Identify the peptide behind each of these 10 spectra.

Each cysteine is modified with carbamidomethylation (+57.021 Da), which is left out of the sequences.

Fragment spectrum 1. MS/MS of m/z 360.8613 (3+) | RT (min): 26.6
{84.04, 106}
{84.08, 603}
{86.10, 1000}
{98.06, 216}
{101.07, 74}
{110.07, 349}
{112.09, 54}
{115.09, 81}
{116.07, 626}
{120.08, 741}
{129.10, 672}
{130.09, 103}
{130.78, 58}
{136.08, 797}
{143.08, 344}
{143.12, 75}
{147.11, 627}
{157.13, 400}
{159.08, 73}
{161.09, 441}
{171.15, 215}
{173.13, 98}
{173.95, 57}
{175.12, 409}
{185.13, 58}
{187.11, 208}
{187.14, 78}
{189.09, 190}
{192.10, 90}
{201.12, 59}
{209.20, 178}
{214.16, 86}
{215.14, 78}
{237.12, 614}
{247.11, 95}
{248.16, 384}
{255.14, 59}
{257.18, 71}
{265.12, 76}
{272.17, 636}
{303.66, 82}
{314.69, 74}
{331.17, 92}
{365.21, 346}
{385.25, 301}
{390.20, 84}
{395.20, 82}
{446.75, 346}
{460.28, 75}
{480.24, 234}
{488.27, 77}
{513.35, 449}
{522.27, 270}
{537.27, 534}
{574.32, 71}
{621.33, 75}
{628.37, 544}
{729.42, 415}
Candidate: STYTDKLPR
Confidence: high
Fragment annotation:
{84.04, 106} = ?
{84.08, 603} = Imm-K-NH3
{86.10, 1000} = Imm-L/I
{98.06, 216} = ?
{101.07, 74} = ?
{110.07, 349} = ?
{112.09, 54} = Imm-R-NH3
{115.09, 81} = ?
{116.07, 626} = ?
{120.08, 741} = ?
{129.10, 672} = ?
{130.09, 103} = ?
{130.78, 58} = ?
{136.08, 797} = Imm-Y
{143.08, 344} = ?
{143.12, 75} = ?
{147.11, 627} = ?
{157.13, 400} = ?
{159.08, 73} = ?
{161.09, 441} = a2
{171.15, 215} = ?
{173.13, 98} = ?
{173.95, 57} = ?
{175.12, 409} = y1
{185.13, 58} = ?
{187.11, 208} = ?
{187.14, 78} = ?
{189.09, 190} = b2
{192.10, 90} = ?
{201.12, 59} = ?
{209.20, 178} = ?
{214.16, 86} = ?
{215.14, 78} = ?
{237.12, 614} = int(TY-CO)
{247.11, 95} = int(TY-H2O)
{248.16, 384} = ?
{255.14, 59} = y2-NH3
{257.18, 71} = y4^2+
{265.12, 76} = int(TY)
{272.17, 636} = y2
{303.66, 82} = ?
{314.69, 74} = y5^2+
{331.17, 92} = ?
{365.21, 346} = y6^2+
{385.25, 301} = y3
{390.20, 84} = ?
{395.20, 82} = ?
{446.75, 346} = y7^2+
{460.28, 75} = ?
{480.24, 234} = ?
{488.27, 77} = y8-H2O^2+
{513.35, 449} = y4
{522.27, 270} = ?
{537.27, 534} = ?
{574.32, 71} = ?
{621.33, 75} = ?
{628.37, 544} = y5
{729.42, 415} = y6

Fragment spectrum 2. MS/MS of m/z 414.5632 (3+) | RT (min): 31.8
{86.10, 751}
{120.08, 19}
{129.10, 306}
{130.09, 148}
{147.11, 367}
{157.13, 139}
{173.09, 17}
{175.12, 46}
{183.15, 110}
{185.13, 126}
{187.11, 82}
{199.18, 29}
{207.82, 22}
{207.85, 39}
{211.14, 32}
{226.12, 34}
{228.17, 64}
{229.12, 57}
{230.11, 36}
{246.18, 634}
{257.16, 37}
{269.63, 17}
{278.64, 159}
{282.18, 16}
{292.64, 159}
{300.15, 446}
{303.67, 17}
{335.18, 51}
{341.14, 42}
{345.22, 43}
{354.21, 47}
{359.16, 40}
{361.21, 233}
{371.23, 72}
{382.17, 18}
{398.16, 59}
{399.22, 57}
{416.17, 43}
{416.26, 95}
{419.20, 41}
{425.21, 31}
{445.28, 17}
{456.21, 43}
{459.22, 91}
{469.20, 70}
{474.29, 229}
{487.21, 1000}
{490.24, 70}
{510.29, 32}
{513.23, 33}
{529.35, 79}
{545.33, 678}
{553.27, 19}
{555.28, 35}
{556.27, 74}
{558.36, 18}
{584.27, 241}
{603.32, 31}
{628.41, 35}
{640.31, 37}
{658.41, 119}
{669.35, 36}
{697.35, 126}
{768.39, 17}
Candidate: DDKGAPIALDVK
Confidence: high
Fragment annotation:
{86.10, 751} = Imm-L/I
{120.08, 19} = ?
{129.10, 306} = y1-H2O
{130.09, 148} = y1-NH3
{147.11, 367} = y1
{157.13, 139} = int(IA-CO)
{173.09, 17} = ?
{175.12, 46} = ?
{183.15, 110} = int(PI-CO)
{185.13, 126} = int(IA)
{187.11, 82} = ?
{199.18, 29} = ?
{207.82, 22} = ?
{207.85, 39} = ?
{211.14, 32} = int(PI)
{226.12, 34} = int(GAP)
{228.17, 64} = y2-H2O
{229.12, 57} = int(LD)
{230.11, 36} = ?
{246.18, 634} = y2
{257.16, 37} = int(KGA)
{269.63, 17} = ?
{278.64, 159} = ?
{282.18, 16} = int(API)
{292.64, 159} = b6^2+
{300.15, 446} = int(ALD)
{303.67, 17} = ?
{335.18, 51} = ?
{341.14, 42} = b3-H2O
{345.22, 43} = ?
{354.21, 47} = int(KGAP)
{359.16, 40} = b3
{361.21, 233} = y3
{371.23, 72} = ?
{382.17, 18} = ?
{398.16, 59} = b4-H2O
{399.22, 57} = int(ALDV)
{416.17, 43} = b4
{416.26, 95} = ?
{419.20, 41} = ?
{425.21, 31} = ?
{445.28, 17} = ?
{456.21, 43} = ?
{459.22, 91} = a5
{469.20, 70} = ?
{474.29, 229} = y4
{487.21, 1000} = b5
{490.24, 70} = b10-NH3^2+
{510.29, 32} = int(PIALD)
{513.23, 33} = ?
{529.35, 79} = ?
{545.33, 678} = y5
{553.27, 19} = ?
{555.28, 35} = ?
{556.27, 74} = a6
{558.36, 18} = ?
{584.27, 241} = b6
{603.32, 31} = ?
{628.41, 35} = ?
{640.31, 37} = ?
{658.41, 119} = y6
{669.35, 36} = a7
{697.35, 126} = b7
{768.39, 17} = b8

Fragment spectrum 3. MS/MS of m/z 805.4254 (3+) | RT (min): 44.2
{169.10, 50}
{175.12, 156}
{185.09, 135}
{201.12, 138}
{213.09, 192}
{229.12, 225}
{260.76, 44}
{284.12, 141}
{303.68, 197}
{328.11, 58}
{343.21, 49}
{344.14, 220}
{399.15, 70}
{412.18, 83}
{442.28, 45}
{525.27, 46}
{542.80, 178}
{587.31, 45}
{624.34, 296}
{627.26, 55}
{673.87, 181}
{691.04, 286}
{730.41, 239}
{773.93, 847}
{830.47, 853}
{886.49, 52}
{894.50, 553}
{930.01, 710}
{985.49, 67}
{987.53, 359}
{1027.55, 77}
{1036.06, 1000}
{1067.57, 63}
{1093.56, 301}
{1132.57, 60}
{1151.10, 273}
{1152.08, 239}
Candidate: IDDPDAQLSLVYPNRQFVPAR
Confidence: high
Fragment annotation:
{169.10, 50} = int(PA)
{175.12, 156} = y1
{185.09, 135} = int(DP-CO)
{201.12, 138} = a2
{213.09, 192} = int(DP)
{229.12, 225} = b2
{260.76, 44} = ?
{284.12, 141} = int(PDA)
{303.68, 197} = ?
{328.11, 58} = int(DDP)
{343.21, 49} = y3
{344.14, 220} = b3
{399.15, 70} = int(DPDA)
{412.18, 83} = int(PDAQ)
{442.28, 45} = y4
{525.27, 46} = int(PDAQL)
{542.80, 178} = y9^2+
{587.31, 45} = ?
{624.34, 296} = y10^2+
{627.26, 55} = b6
{673.87, 181} = y11^2+
{691.04, 286} = y18^3+
{730.41, 239} = y12^2+
{773.93, 847} = y13^2+
{830.47, 853} = y14^2+
{886.49, 52} = ?
{894.50, 553} = y15^2+
{930.01, 710} = y16^2+
{985.49, 67} = ?
{987.53, 359} = y8
{1027.55, 77} = y18-NH3^2+
{1036.06, 1000} = y18^2+
{1067.57, 63} = y9-NH3
{1093.56, 301} = y19^2+
{1132.57, 60} = ?
{1151.10, 273} = y20^2+
{1152.08, 239} = ?

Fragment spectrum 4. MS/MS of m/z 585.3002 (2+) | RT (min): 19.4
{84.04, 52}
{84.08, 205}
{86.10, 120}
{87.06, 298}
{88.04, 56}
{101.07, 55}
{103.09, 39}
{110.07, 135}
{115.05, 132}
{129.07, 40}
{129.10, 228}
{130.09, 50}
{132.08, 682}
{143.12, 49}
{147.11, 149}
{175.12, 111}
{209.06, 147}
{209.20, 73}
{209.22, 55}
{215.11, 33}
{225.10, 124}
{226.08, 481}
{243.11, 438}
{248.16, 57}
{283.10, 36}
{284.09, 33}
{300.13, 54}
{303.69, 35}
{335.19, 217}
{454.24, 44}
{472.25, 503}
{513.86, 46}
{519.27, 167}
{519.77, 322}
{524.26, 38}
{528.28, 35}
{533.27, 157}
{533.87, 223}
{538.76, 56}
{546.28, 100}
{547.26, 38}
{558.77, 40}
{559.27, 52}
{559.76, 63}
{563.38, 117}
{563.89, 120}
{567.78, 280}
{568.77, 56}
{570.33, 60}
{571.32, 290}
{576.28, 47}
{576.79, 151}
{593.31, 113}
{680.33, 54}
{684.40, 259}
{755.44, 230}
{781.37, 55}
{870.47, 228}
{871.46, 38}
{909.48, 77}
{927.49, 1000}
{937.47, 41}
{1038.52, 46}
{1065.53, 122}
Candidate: NQGDALVHSTK
Confidence: high
Fragment annotation:
{84.04, 52} = Imm-Q-NH3
{84.08, 205} = Imm-K-NH3
{86.10, 120} = Imm-L/I
{87.06, 298} = a1
{88.04, 56} = Imm-D
{101.07, 55} = Imm-Q
{103.09, 39} = ?
{110.07, 135} = Imm-H
{115.05, 132} = ?
{129.07, 40} = ?
{129.10, 228} = y1-H2O
{130.09, 50} = y1-NH3
{132.08, 682} = ?
{143.12, 49} = ?
{147.11, 149} = y1
{175.12, 111} = ?
{209.06, 147} = ?
{209.20, 73} = ?
{209.22, 55} = ?
{215.11, 33} = a2
{225.10, 124} = b2-H2O
{226.08, 481} = b2-NH3
{243.11, 438} = b2
{248.16, 57} = y2
{283.10, 36} = b3-NH3
{284.09, 33} = ?
{300.13, 54} = b3
{303.69, 35} = ?
{335.19, 217} = y3
{454.24, 44} = y4-H2O
{472.25, 503} = y4
{513.86, 46} = ?
{519.27, 167} = y10-H2O^2+
{519.77, 322} = y10-NH3^2+
{524.26, 38} = ?
{528.28, 35} = y10^2+
{533.27, 157} = ?
{533.87, 223} = ?
{538.76, 56} = ?
{546.28, 100} = ?
{547.26, 38} = ?
{558.77, 40} = ?
{559.27, 52} = ?
{559.76, 63} = ?
{563.38, 117} = ?
{563.89, 120} = ?
{567.78, 280} = ?
{568.77, 56} = ?
{570.33, 60} = ?
{571.32, 290} = y5
{576.28, 47} = p-H2O^2+
{576.79, 151} = p-NH3^2+
{593.31, 113} = ?
{680.33, 54} = b7-H2O
{684.40, 259} = y6
{755.44, 230} = y7
{781.37, 55} = ?
{870.47, 228} = y8
{871.46, 38} = ?
{909.48, 77} = y9-H2O
{927.49, 1000} = y9
{937.47, 41} = ?
{1038.52, 46} = y10-NH3
{1065.53, 122} = ?

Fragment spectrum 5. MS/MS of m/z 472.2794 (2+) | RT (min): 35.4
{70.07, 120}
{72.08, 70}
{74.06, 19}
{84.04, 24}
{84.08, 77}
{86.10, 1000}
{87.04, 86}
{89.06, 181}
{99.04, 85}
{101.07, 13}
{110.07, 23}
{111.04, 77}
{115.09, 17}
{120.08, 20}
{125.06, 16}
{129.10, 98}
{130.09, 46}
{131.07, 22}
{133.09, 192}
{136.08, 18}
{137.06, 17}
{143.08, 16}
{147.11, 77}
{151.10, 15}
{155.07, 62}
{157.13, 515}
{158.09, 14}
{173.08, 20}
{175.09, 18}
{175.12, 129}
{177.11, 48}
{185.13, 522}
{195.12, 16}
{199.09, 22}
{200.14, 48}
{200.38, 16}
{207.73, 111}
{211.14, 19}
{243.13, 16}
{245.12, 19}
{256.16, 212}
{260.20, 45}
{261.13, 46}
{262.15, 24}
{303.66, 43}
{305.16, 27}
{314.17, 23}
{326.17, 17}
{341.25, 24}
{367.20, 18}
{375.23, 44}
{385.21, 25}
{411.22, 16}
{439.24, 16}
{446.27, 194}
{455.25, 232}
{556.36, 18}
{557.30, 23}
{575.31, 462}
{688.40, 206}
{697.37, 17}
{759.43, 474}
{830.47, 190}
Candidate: LAAIEALSR
Confidence: fairly high
Fragment annotation:
{70.07, 120} = ?
{72.08, 70} = ?
{74.06, 19} = ?
{84.04, 24} = Imm-E-H2O
{84.08, 77} = ?
{86.10, 1000} = Imm-L/I
{87.04, 86} = ?
{89.06, 181} = ?
{99.04, 85} = ?
{101.07, 13} = ?
{110.07, 23} = ?
{111.04, 77} = ?
{115.09, 17} = int(AA-CO)
{120.08, 20} = ?
{125.06, 16} = ?
{129.10, 98} = ?
{130.09, 46} = ?
{131.07, 22} = ?
{133.09, 192} = ?
{136.08, 18} = ?
{137.06, 17} = ?
{143.08, 16} = int(AA)
{147.11, 77} = ?
{151.10, 15} = ?
{155.07, 62} = ?
{157.13, 515} = a2
{158.09, 14} = y1-NH3
{173.08, 20} = ?
{175.09, 18} = ?
{175.12, 129} = y1
{177.11, 48} = ?
{185.13, 522} = b2
{195.12, 16} = ?
{199.09, 22} = ?
{200.14, 48} = ?
{200.38, 16} = ?
{207.73, 111} = ?
{211.14, 19} = ?
{243.13, 16} = ?
{245.12, 19} = y2-NH3
{256.16, 212} = b3
{260.20, 45} = ?
{261.13, 46} = ?
{262.15, 24} = y2
{303.66, 43} = ?
{305.16, 27} = ?
{314.17, 23} = int(AIE)
{326.17, 17} = ?
{341.25, 24} = ?
{367.20, 18} = ?
{375.23, 44} = y3
{385.21, 25} = int(AAIE)
{411.22, 16} = ?
{439.24, 16} = ?
{446.27, 194} = y4
{455.25, 232} = ?
{556.36, 18} = ?
{557.30, 23} = y5-H2O
{575.31, 462} = y5
{688.40, 206} = y6
{697.37, 17} = ?
{759.43, 474} = y7
{830.47, 190} = y8

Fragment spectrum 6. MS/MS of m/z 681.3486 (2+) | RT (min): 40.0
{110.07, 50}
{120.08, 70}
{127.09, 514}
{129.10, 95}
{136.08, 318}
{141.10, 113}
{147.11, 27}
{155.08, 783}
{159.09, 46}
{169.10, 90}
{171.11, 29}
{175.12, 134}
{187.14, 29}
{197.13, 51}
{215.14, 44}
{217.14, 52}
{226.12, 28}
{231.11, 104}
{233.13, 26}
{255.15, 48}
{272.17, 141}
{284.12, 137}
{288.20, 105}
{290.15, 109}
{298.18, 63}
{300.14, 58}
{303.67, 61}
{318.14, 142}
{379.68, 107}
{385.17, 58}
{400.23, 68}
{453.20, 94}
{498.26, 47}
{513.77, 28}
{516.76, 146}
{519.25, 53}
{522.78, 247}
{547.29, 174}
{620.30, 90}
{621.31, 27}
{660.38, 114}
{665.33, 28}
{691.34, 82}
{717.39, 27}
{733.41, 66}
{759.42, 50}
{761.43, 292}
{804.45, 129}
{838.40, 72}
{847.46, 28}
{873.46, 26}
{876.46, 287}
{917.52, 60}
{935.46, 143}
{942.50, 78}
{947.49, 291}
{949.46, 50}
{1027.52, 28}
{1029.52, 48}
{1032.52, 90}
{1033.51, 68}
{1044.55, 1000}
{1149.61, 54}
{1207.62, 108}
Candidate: GPYPADTLFQPR
Confidence: high
Fragment annotation:
{110.07, 50} = ?
{120.08, 70} = Imm-F
{127.09, 514} = a2
{129.10, 95} = ?
{136.08, 318} = Imm-Y
{141.10, 113} = int(PA-CO)
{147.11, 27} = ?
{155.08, 783} = b2
{159.09, 46} = ?
{169.10, 90} = int(PA)
{171.11, 29} = ?
{175.12, 134} = y1
{187.14, 29} = int(TL-CO)
{197.13, 51} = int(TL-H2O)
{215.14, 44} = int(TL)
{217.14, 52} = ?
{226.12, 28} = int(QP)
{231.11, 104} = ?
{233.13, 26} = ?
{255.15, 48} = y2-NH3
{272.17, 141} = y2
{284.12, 137} = int(PAD)
{288.20, 105} = ?
{290.15, 109} = a3
{298.18, 63} = ?
{300.14, 58} = b3-H2O
{303.67, 61} = ?
{318.14, 142} = b3
{379.68, 107} = ?
{385.17, 58} = int(PADT)
{400.23, 68} = y3
{453.20, 94} = ?
{498.26, 47} = int(PADTL)
{513.77, 28} = y9-H2O^2+
{516.76, 146} = ?
{519.25, 53} = ?
{522.78, 247} = y9^2+
{547.29, 174} = y4
{620.30, 90} = ?
{621.31, 27} = ?
{660.38, 114} = y5
{665.33, 28} = ?
{691.34, 82} = ?
{717.39, 27} = ?
{733.41, 66} = ?
{759.42, 50} = ?
{761.43, 292} = y6
{804.45, 129} = ?
{838.40, 72} = ?
{847.46, 28} = ?
{873.46, 26} = ?
{876.46, 287} = y7
{917.52, 60} = ?
{935.46, 143} = ?
{942.50, 78} = ?
{947.49, 291} = y8
{949.46, 50} = ?
{1027.52, 28} = y9-NH3
{1029.52, 48} = ?
{1032.52, 90} = ?
{1033.51, 68} = ?
{1044.55, 1000} = y9
{1149.61, 54} = ?
{1207.62, 108} = y10

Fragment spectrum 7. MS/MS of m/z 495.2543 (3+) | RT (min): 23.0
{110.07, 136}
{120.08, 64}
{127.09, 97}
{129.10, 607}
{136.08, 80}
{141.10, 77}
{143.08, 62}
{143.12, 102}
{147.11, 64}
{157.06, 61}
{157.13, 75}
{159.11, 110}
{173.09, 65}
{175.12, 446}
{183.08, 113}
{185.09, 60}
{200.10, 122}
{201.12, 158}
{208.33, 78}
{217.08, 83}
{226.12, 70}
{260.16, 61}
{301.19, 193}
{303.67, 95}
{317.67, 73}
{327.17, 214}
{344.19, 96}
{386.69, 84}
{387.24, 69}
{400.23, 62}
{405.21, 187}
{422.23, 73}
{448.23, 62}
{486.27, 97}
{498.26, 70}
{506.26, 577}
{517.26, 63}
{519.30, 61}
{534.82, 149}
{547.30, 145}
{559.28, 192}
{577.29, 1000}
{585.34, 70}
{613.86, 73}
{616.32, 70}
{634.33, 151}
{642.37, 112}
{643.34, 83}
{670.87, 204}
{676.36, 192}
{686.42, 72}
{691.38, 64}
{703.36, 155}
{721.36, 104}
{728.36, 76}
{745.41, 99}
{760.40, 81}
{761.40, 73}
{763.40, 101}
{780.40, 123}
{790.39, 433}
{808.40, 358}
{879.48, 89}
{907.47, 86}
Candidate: YRGAVSSSVATTER
Confidence: high
Fragment annotation:
{110.07, 136} = ?
{120.08, 64} = ?
{127.09, 97} = ?
{129.10, 607} = ?
{136.08, 80} = Imm-Y
{141.10, 77} = ?
{143.08, 62} = ?
{143.12, 102} = ?
{147.11, 64} = ?
{157.06, 61} = ?
{157.13, 75} = ?
{159.11, 110} = ?
{173.09, 65} = int(AT)
{175.12, 446} = y1
{183.08, 113} = ?
{185.09, 60} = ?
{200.10, 122} = ?
{201.12, 158} = ?
{208.33, 78} = ?
{217.08, 83} = ?
{226.12, 70} = ?
{260.16, 61} = ?
{301.19, 193} = ?
{303.67, 95} = ?
{317.67, 73} = b6^2+
{327.17, 214} = ?
{344.19, 96} = ?
{386.69, 84} = ?
{387.24, 69} = ?
{400.23, 62} = ?
{405.21, 187} = y3
{422.23, 73} = ?
{448.23, 62} = b4
{486.27, 97} = ?
{498.26, 70} = ?
{506.26, 577} = y4
{517.26, 63} = ?
{519.30, 61} = a5
{534.82, 149} = ?
{547.30, 145} = b5
{559.28, 192} = y5-H2O
{577.29, 1000} = y5
{585.34, 70} = ?
{613.86, 73} = ?
{616.32, 70} = b6-H2O
{634.33, 151} = b6
{642.37, 112} = ?
{643.34, 83} = ?
{670.87, 204} = ?
{676.36, 192} = y6
{686.42, 72} = ?
{691.38, 64} = ?
{703.36, 155} = b7-H2O
{721.36, 104} = b7
{728.36, 76} = ?
{745.41, 99} = ?
{760.40, 81} = ?
{761.40, 73} = ?
{763.40, 101} = y7
{780.40, 123} = a8
{790.39, 433} = b8-H2O
{808.40, 358} = b8
{879.48, 89} = ?
{907.47, 86} = b9

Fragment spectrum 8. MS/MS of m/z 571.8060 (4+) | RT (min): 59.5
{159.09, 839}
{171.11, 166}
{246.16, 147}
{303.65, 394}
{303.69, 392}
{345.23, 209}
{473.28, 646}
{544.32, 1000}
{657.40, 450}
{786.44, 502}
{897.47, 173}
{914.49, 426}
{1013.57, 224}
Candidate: VAEGGDIAAWSTLVQELAQVAR
Confidence: fairly high
Fragment annotation:
{159.09, 839} = Imm-W
{171.11, 166} = b2
{246.16, 147} = y2
{303.65, 394} = ?
{303.69, 392} = ?
{345.23, 209} = y3
{473.28, 646} = y4
{544.32, 1000} = y5
{657.40, 450} = y6
{786.44, 502} = y7
{897.47, 173} = y8-NH3
{914.49, 426} = y8
{1013.57, 224} = y9

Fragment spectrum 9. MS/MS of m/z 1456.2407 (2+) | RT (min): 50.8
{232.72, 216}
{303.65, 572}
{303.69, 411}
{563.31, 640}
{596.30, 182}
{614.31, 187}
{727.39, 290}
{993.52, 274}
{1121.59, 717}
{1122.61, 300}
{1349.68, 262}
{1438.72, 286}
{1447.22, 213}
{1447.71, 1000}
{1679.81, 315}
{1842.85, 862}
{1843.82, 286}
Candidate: EAGIKDIQTLYTNDLDQGPYISSTLR
Confidence: fairly high
Fragment annotation:
{232.72, 216} = ?
{303.65, 572} = ?
{303.69, 411} = ?
{563.31, 640} = y5
{596.30, 182} = b6-H2O
{614.31, 187} = b6
{727.39, 290} = b7
{993.52, 274} = y9
{1121.59, 717} = y10
{1122.61, 300} = ?
{1349.68, 262} = y12
{1438.72, 286} = ?
{1447.22, 213} = p-H2O^2+
{1447.71, 1000} = b13
{1679.81, 315} = y15
{1842.85, 862} = y16
{1843.82, 286} = ?

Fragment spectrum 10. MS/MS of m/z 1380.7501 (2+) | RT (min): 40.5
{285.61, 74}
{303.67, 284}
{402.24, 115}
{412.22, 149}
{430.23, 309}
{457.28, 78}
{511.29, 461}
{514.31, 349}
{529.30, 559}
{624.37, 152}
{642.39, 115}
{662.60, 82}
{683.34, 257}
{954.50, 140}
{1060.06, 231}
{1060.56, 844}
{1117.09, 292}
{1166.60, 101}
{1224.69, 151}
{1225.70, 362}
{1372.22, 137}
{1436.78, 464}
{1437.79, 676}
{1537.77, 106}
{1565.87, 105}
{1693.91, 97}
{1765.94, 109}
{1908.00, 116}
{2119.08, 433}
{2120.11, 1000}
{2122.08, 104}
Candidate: TASGIVIPDAAAEKPDQGEVLAIGPGKR
Confidence: fairly high
Fragment annotation:
{285.61, 74} = ?
{303.67, 284} = ?
{402.24, 115} = a5
{412.22, 149} = b5-H2O
{430.23, 309} = b5
{457.28, 78} = y4
{511.29, 461} = b6-H2O
{514.31, 349} = y5
{529.30, 559} = b6
{624.37, 152} = b7-H2O
{642.39, 115} = b7
{662.60, 82} = ?
{683.34, 257} = ?
{954.50, 140} = ?
{1060.06, 231} = y21^2+
{1060.56, 844} = ?
{1117.09, 292} = ?
{1166.60, 101} = ?
{1224.69, 151} = y12
{1225.70, 362} = ?
{1372.22, 137} = p-NH3^2+
{1436.78, 464} = y14
{1437.79, 676} = y14 13C
{1537.77, 106} = ?
{1565.87, 105} = ?
{1693.91, 97} = y16
{1765.94, 109} = ?
{1908.00, 116} = ?
{2119.08, 433} = y21
{2120.11, 1000} = ?
{2122.08, 104} = ?

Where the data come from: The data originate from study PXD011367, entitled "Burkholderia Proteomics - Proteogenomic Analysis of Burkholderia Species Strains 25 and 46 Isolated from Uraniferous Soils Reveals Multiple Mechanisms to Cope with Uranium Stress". The sample was prepared from Burkholderia sp. H5.7(2011). Two Burkholderia strains isolated from uranium-contaminated soil were grown in microcosms with or without uranyl nitrate to study how they cope with uranium stress. Cell proteomes from treated and untreated cultures at day 1, the time of maximum uranium depletion, were compared by label-free shotgun proteomics alongside genome sequencing. Sample conditions: strain: SRS-46; genome: SAMN08567954; material: cells; treatment: uranyl nitrate; dose: 1000 µM uranium; time: 1 day; medium: 4 M medium with 0.04% yeast extract. Cleaved with trypsin. For these measurements the instrument was Q Exactive.